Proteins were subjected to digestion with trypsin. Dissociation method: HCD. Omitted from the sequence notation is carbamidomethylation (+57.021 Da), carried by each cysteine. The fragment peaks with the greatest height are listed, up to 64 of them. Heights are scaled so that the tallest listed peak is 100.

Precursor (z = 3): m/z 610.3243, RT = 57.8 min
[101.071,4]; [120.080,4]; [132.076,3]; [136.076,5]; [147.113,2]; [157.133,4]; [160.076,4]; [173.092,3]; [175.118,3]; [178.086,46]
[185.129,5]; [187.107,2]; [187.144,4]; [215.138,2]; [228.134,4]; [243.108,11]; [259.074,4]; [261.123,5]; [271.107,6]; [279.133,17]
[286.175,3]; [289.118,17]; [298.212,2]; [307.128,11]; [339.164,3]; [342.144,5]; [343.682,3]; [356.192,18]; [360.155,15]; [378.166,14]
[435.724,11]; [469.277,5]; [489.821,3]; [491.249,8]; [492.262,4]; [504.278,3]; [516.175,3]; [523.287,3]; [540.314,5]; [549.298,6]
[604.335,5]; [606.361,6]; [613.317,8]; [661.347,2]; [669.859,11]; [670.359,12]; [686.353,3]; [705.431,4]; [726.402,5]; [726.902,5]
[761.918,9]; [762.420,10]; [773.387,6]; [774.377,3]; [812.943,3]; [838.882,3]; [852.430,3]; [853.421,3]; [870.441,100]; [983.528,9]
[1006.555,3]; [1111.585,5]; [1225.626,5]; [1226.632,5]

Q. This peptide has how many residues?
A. A total of 16 residues.

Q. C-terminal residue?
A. Arginine [R].

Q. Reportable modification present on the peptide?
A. Modified: yes (acetylation on the N-terminus).

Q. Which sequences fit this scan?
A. (+42.01)-YTAILNQIPSHSSSIR
Probability: 99%

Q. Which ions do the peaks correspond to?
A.
- y1+, 175.118
- y5+, 549.298
- y6+, 686.353
- y6++, 343.682
- y7+, 773.387
- y8+, 870.441
- y8++, 435.724
- y9+, 983.528
- y9++, 492.262
- y10+, 1111.585
- y11+, 1225.626
- y11++, 613.317
- y12++, 669.859
- y13++, 726.402
- y14++, 761.918
- b2+, 307.128
- b3+, 378.166
- b4+, 491.249
- b5+, 604.335
- y8-H2O+, 852.430
- y8-NH3+, 853.421
- y12-NH3++, 661.347
- b2-H2O+, 289.118
- b3-H2O+, 360.155
- a1+, 178.086
- a2+, 279.133
- internal AI-CO, 157.133
- internal TA, 173.092
- internal AI, 185.129
- internal LN, 228.134
- internal NQ, 243.108
- internal TAI, 286.175
- internal AIL, 298.212
- internal LNQ, 356.192
- internal ILNQ, 469.277
- imm(Q), 101.071
- imm(Y), 136.076
- y12++ 13C, 670.359
- y13++ 13C, 726.902
- y14++ 13C, 762.420
- y11+ 13C, 1226.632

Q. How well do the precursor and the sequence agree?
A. Theoretical m/z = 610.3232, thus error = +1.7 ppm.